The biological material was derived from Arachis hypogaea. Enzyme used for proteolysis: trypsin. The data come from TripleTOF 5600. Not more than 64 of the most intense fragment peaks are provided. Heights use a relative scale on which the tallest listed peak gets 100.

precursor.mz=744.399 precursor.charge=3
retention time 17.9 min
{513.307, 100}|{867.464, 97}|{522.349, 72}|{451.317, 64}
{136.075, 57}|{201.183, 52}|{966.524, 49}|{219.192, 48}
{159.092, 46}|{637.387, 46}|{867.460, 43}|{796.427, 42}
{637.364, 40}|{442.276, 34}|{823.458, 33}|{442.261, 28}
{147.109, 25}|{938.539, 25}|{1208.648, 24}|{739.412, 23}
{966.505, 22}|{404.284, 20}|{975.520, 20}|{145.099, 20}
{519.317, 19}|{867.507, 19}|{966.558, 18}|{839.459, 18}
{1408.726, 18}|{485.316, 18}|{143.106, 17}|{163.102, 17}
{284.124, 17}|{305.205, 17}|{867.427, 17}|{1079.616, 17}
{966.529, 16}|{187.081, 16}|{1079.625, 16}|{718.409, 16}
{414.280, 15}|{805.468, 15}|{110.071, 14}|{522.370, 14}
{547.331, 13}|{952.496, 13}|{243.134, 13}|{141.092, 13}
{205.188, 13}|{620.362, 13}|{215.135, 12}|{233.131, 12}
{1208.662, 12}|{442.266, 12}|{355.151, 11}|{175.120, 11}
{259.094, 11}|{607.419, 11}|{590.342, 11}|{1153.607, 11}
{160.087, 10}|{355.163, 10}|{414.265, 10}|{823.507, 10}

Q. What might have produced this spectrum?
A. (itraq8)-HAPEGAVLEAEWN(deam)AK(itraq8), 0.99

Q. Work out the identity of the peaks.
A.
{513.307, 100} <b2>|{867.464, 97} <b6>|{522.349, 72} <y2>|{451.317, 64} <y1>
{136.075, 57} <none>|{201.183, 52} <none>|{966.524, 49} <none>|{219.192, 48} <none>
{159.092, 46} <imm(W)>|{637.387, 46} <y3>|{867.460, 43} <none>|{796.427, 42} <b5>
{637.364, 40} <none>|{442.276, 34} <b1>|{823.458, 33} <y4>|{442.261, 28} <none>
{147.109, 25} <none>|{938.539, 25} <a7>|{1208.648, 24} <none>|{739.412, 23} <b4>
{966.505, 22} <none>|{404.284, 20} <none>|{975.520, 20} <none>|{145.099, 20} <none>
{519.317, 19} <none>|{867.507, 19} <none>|{966.558, 18} <none>|{839.459, 18} <none>
{1408.726, 18} <b11>|{485.316, 18} <a2>|{143.106, 17} <none>|{163.102, 17} <none>
{284.124, 17} <int(PEG)>|{305.205, 17} <none>|{867.427, 17} <none>|{1079.616, 17} <b8>
{966.529, 16} <b7>|{187.081, 16} <none>|{1079.625, 16} <none>|{718.409, 16} <none>
{414.280, 15} <a1>|{805.468, 15} <none>|{110.071, 14} <imm(H)>|{522.370, 14} <none>
{547.331, 13} <none>|{952.496, 13} <y5>|{243.134, 13} <int(LE)>|{141.092, 13} <none>
{205.188, 13} <none>|{620.362, 13} <y3-NH3>|{215.135, 12} <none>|{233.131, 12} <none>
{1208.662, 12} <b9>|{442.266, 12} <none>|{355.151, 11} <none>|{175.120, 11} <none>
{259.094, 11} <none>|{607.419, 11} <none>|{590.342, 11} <none>|{1153.607, 11} <none>
{160.087, 10} <none>|{355.163, 10} <int(APEG)>|{414.265, 10} <none>|{823.507, 10} <none>